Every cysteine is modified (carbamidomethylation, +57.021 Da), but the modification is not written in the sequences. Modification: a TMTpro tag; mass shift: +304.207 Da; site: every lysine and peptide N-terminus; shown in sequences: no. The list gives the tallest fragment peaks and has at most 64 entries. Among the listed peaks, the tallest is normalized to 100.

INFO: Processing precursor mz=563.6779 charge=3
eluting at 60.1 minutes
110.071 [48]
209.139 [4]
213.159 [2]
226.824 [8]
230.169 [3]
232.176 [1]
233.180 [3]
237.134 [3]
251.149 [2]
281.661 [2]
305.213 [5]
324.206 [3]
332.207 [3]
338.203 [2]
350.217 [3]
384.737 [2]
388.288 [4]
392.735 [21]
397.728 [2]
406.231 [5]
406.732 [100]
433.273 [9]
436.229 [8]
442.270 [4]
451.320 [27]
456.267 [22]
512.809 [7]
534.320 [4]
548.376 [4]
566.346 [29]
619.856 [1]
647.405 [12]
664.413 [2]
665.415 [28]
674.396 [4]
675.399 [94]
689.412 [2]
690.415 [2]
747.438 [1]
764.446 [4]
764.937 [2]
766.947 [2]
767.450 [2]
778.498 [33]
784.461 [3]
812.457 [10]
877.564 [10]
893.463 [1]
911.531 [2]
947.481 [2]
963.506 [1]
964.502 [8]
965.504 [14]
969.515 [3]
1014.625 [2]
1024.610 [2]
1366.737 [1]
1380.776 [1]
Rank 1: QEIHVLVDK
Chance of being right: 65%
Other candidates: QEIHVIVDK (35%)
The sequence fits with Ile and with Leu.
Precursor neutral mass: 1688.012 Da
Ions assigned (first sequence):
imm H: 110.071
int. HV-28: 209.139
int. VL: 213.159
int. HV: 237.134
int. IH: 251.149
tag ion: 305.213
y3-18^2+: 324.206
int. IHV: 350.217
b4-18^2+: 397.728
b4^2+: 406.732
b1: 433.273
y1: 451.320
b5^2+: 456.267
b6^2+: 512.809
a2: 534.320
y2: 566.346
b8^2+: 619.856
a3: 647.405
y3: 665.415
b3: 675.399
y4: 778.498
a4: 784.461
b4: 812.457
y5: 877.564
b5: 911.531
y6: 1014.625
b6: 1024.610

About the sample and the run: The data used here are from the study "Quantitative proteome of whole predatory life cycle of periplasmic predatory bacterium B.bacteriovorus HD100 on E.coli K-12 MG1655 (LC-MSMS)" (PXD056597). The sample was taken from Bdellovibrio bacteriovorus HD100. The protein sample was treated with trypsin for digestion. Source instrument: Orbitrap Fusion Lumos.